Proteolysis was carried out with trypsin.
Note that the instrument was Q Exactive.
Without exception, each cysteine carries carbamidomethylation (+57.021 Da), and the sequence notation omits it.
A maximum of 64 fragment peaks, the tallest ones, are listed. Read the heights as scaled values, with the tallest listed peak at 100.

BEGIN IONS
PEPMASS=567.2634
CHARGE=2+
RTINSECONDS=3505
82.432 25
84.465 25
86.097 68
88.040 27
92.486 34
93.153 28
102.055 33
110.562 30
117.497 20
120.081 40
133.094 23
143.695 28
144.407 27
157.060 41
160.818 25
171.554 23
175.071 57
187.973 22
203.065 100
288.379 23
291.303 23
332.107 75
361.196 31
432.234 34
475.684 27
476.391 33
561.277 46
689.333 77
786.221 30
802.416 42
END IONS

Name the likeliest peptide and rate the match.
SDELQEAWR
Confidence in the match: 99%

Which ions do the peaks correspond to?
mz,ion
86.097,imm. L/I
88.040,imm. D
102.055,imm. E
175.071,a(2)
203.065,b(2)
332.107,b(3)
361.196,y(2)
432.234,y(3)
561.277,y(4)
689.333,y(5)
802.416,y(6)